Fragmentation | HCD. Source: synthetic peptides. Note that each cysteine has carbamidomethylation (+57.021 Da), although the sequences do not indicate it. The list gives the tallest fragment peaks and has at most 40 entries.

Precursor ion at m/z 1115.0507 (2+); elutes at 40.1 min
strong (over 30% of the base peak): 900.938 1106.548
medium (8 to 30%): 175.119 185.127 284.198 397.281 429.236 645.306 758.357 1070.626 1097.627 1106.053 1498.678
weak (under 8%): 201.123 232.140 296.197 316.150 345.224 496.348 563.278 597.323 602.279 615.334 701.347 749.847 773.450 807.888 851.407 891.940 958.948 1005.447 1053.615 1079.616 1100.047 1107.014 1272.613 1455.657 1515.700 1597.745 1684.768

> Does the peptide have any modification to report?
Nope.

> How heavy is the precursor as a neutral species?
Applying (m/z − 1.00728) × 2 yields 2228.087 Da.

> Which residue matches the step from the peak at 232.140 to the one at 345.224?
gap=113.084; residue=leucine or isoleucine (L/I); residue mass=113.084

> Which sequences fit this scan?
1) LSLDVSVPEQRCSSYYLGR (prob. 0.99)

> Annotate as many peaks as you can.
y1 +R	175.119
y2 +G	232.140
y3 +L	345.224
y8	1005.447
y10^2 +QR	645.306
y12 +PE	1515.700
y12^2	758.357
y13^2 +V	807.888
y14^2 +S	851.407
y15^2 +V	900.938
b2 +LS	201.123
b4 +LD	429.236
b6 +VS	615.334
y12-NH3	1498.678
y12-NH3^2	749.847
y13-NH3	1597.745
y14-NH3	1684.768
y15-H2O^2	891.940
b3-H2O	296.197
b6-H2O	597.323
prec-H2O^2	1106.053
prec-NH3^2	1106.548
int(SLD)	316.150

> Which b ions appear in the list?
b2, b4 and b6.

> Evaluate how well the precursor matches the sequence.
The error is -1.2 ppm relative to the theoretical m/z of 1115.0521.

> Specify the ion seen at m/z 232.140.
Assignment for m/z 232.140: y2, i.e. the last 2 residues (GR), charge 1+.